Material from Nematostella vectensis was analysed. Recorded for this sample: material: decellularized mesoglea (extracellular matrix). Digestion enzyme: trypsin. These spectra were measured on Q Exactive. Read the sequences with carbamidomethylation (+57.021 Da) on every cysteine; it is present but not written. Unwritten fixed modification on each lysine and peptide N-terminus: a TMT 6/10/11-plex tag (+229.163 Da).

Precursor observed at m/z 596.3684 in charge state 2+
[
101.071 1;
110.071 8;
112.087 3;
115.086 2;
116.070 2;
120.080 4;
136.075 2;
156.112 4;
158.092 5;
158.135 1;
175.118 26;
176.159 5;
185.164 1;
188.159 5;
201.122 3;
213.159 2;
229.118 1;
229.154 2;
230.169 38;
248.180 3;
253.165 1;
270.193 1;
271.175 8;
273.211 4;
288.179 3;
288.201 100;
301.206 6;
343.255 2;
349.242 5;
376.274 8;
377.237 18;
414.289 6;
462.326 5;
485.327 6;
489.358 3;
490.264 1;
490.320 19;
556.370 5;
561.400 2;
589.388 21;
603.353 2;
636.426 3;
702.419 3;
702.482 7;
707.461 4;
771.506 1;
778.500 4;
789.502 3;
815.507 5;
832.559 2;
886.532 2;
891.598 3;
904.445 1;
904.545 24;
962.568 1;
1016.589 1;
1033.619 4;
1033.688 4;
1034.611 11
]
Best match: FIVISDLR (almost certain, 99%)
Modified residues: only the fixed ones | Bond coverage: 7 of 7 | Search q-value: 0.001 | From protein: MPN domain-containing protein (NEMVEDRAFT_v1g185061, A7S335) | Location: 2053-2060 | Measured neutral mass: 1190.722 Da
Peak identities: 288.201: y2, 230.169: tag ion, 175.118: y1, 904.545: b6, 589.388: b3, 490.320: b2, 377.237: b1, 271.175: y2-NH3, 702.482: b4, 158.092: y1-NH3, 349.242: a1, 462.326: a2, 815.507: y7, 120.080: imm(F), 702.419: y6, 789.502: b5, 112.087: imm(R-NH3), 201.122: int IS, 886.532: b6-H2O, 561.400: a3, 603.353: y5, 213.159: int IV, 229.118: int DL, 490.264: y4, 270.193: y2-H2O, 185.164: int IV-CO, 771.506: b5-H2O